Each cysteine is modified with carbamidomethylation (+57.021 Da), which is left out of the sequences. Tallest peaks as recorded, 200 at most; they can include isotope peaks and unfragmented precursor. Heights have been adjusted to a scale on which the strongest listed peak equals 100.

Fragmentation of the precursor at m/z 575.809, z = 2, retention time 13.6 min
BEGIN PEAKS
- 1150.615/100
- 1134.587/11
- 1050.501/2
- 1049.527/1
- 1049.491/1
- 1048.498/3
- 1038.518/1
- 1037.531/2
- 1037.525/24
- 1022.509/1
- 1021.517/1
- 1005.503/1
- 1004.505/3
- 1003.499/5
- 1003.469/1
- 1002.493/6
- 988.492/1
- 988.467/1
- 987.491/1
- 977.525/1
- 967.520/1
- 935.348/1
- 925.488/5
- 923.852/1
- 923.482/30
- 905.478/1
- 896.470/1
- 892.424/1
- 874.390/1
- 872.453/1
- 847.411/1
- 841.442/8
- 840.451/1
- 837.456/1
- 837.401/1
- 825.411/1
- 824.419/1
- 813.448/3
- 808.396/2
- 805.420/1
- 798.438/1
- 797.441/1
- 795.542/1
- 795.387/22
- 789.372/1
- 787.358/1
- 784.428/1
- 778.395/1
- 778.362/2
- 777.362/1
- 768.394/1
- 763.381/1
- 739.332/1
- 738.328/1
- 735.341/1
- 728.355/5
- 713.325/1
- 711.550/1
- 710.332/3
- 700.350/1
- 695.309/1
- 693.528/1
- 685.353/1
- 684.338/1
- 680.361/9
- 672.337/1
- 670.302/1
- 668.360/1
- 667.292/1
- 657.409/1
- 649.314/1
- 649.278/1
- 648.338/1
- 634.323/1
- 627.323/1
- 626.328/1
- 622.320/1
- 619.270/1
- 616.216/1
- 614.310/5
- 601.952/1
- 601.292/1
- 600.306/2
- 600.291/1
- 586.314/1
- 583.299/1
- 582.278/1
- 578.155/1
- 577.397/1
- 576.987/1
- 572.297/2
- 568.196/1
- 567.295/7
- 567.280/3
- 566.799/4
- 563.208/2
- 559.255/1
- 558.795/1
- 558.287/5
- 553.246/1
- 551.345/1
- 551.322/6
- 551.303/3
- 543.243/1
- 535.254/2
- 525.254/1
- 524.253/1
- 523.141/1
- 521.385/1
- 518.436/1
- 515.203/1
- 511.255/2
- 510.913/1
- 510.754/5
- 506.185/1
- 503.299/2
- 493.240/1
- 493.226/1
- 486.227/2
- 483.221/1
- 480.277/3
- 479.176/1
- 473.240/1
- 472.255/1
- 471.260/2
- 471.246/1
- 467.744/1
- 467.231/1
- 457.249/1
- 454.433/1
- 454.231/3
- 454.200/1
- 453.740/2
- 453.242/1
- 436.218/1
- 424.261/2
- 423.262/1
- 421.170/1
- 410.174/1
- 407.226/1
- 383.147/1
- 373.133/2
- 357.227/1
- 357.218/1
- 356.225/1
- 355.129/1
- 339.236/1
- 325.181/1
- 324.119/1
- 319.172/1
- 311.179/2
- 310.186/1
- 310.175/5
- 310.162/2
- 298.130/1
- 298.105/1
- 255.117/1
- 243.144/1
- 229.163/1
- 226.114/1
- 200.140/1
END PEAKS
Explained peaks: {"200.140": "a2", "243.144": "int(NK)", "310.175": "y2", "311.179": "y2 13C", "356.225": "b3", "373.133": "int(DEAG)", "423.262": "y3", "453.242": "b4-18", "454.231": "b4-17", "471.260": "b4", "480.277": "y4", "510.754": "y9-17^2", "511.255": "y9-17^2 13C", "551.322": "y5", "566.799": "parent-18^2", "567.295": "parent-17^2", "600.306": "b5", "680.361": "y6", "728.355": "b7", "778.362": "y7-17", "795.387": "y7", "813.448": "a8", "824.419": "b8-17", "841.442": "b8", "905.478": "y8-18", "923.482": "y8", "987.491": "b9-17", "988.492": "b9-17 13C", "1037.525": "y9", "1150.615": "parent"}
Likeliest peptide: LNKDEAGIYK
Chance of being right: 99%
Modifications: none
Theoretical neutral mass: 1149.6030 Da
Bonds covered: 8 of 9

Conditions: organism=Flavobacterium johnsoniae. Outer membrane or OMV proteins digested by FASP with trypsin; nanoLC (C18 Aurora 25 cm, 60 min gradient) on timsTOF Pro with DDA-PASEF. Sample conditions: medium: CYE medium. The proteins were cleaved with trypsin. For these measurements the instrument was timsTOF Pro.